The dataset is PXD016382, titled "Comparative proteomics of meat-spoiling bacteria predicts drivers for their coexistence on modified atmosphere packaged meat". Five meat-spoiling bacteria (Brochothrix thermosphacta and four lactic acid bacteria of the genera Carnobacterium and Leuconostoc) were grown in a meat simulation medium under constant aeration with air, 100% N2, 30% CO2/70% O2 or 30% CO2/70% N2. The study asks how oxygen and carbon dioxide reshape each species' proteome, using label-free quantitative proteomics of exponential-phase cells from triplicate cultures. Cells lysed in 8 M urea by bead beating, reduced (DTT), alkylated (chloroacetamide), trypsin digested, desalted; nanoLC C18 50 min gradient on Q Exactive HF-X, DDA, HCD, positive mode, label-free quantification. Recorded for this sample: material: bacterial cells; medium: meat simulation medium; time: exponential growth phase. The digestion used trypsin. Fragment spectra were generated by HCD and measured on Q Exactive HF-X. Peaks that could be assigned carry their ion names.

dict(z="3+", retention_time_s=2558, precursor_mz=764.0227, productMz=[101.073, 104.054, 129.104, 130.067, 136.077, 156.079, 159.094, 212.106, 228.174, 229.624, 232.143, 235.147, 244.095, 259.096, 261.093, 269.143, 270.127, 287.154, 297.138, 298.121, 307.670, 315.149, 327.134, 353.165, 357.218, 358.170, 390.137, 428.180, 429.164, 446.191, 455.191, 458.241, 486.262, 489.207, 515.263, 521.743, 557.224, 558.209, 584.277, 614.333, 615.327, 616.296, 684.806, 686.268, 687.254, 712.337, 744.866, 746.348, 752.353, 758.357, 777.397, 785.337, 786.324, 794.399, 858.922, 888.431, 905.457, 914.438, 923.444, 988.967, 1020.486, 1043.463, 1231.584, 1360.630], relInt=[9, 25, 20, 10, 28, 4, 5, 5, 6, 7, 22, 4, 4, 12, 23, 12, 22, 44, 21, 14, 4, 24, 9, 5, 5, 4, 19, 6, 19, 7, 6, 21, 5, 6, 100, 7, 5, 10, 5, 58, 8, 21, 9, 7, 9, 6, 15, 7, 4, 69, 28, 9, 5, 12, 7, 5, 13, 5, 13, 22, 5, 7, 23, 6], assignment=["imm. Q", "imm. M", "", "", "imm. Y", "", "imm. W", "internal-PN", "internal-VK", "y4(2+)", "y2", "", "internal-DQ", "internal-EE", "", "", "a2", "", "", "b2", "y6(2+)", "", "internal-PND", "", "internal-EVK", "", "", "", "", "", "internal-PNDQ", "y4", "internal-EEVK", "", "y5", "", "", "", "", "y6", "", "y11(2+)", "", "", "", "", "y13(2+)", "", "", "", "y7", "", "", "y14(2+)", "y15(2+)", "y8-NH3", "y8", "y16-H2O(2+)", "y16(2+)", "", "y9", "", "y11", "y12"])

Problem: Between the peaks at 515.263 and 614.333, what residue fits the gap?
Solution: Gap 99.070: valine (V), residue mass 99.068.

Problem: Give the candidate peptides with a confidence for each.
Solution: [-17.0265]-QWM[+15.9949]EEVKEPNDQYVGPEGR, 90%

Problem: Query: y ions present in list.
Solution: y2, y4, y5, y6, y7, y8, y9, y11, y12, y13, y14, y15 and y16.